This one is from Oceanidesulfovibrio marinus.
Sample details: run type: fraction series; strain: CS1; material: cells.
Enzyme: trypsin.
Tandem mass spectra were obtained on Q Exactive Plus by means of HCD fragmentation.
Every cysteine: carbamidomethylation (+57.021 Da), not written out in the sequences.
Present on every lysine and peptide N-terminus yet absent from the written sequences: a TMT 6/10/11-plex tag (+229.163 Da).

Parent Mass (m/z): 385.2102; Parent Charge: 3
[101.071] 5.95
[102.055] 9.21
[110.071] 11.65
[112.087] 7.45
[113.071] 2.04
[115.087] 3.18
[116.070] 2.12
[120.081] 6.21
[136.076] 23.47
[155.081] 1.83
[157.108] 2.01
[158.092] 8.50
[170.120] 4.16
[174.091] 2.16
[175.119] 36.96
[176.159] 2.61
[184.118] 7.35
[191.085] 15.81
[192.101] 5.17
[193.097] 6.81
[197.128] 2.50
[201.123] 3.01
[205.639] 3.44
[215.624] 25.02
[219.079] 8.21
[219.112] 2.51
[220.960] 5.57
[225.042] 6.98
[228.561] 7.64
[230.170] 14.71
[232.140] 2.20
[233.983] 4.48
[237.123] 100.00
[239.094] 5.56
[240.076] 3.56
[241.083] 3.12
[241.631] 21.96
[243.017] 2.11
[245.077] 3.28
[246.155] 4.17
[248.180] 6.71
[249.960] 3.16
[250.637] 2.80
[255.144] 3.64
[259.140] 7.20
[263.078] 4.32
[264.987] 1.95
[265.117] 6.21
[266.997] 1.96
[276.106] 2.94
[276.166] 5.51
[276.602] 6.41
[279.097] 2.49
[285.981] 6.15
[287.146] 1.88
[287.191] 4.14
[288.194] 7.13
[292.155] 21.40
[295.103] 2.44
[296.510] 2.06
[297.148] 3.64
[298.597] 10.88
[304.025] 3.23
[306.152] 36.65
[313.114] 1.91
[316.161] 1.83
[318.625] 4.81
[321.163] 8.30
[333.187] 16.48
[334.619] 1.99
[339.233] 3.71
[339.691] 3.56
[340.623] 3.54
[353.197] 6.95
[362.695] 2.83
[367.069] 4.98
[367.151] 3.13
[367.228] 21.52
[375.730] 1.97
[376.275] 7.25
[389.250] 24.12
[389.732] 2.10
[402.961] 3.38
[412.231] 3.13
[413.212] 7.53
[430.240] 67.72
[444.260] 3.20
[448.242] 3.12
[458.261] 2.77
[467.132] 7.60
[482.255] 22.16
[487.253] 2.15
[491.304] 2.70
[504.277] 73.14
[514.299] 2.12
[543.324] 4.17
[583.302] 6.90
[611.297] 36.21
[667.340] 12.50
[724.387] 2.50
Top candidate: HDELPSAR (0.99)
Mods: only the fixed ones | Monoisotopic mass: 1152.6090 Da | Precursor error: -0.2 ppm | Intensity explained: 41% | Bonds covered: 7 of 7 | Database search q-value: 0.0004 | Protein's organism: Oceanidesulfovibrio marinus | Measured neutral mass: 1152.609 Da | Stretches of unproven order: none
What each peak is: {"102.055": "immonium E", "110.071": "immonium H", "112.087": "immonium R-NH3", "157.108": "y_1-H2O", "158.092": "y_1-NH3", "175.119": "y_1", "184.118": "b_1^2", "215.624": "y_4^2", "230.170": "cleaved tag", "241.631": "b_2^2", "246.155": "y_2", "297.148": "b_3-H2O^2", "306.152": "b_3^2", "316.161": "y_3-NH3", "333.187": "y_3", "339.233": "a_1", "362.695": "b_4^2", "367.228": "b_1", "412.231": "y_4-H2O", "413.212": "y_4-NH3", "430.240": "y_4", "482.255": "b_2", "543.324": "y_5", "583.302": "a_3", "611.297": "b_3", "724.387": "b_4"}